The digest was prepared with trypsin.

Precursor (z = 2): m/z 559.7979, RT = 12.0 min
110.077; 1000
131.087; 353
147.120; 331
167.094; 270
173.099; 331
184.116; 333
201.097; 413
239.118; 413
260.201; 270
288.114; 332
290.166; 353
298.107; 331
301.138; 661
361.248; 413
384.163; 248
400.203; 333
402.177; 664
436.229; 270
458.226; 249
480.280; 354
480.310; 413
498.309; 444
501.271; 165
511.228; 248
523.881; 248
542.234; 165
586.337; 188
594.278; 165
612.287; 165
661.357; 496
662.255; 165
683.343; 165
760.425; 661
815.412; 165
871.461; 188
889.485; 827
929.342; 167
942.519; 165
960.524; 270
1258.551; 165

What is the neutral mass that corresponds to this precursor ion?
A neutral mass of 1117.581 Da follows from (m/z − 1.00728) × 2.

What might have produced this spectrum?
ASAEVYHTLK
P(correct): 99%

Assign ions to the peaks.
- 260.201: y2
- 361.248: y3
- 400.203: int. VYH
- 402.177: int. YHT
- 436.229: y7-H2O^2
- 458.226: b5
- 498.309: y4
- 661.357: y5
- 760.425: y6
- 871.461: y7-H2O
- 889.485: y7
- 942.519: y8-H2O
- 960.524: y8

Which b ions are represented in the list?
b5.

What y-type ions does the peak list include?
y2, y3, y4, y5, y6, y7 and y8.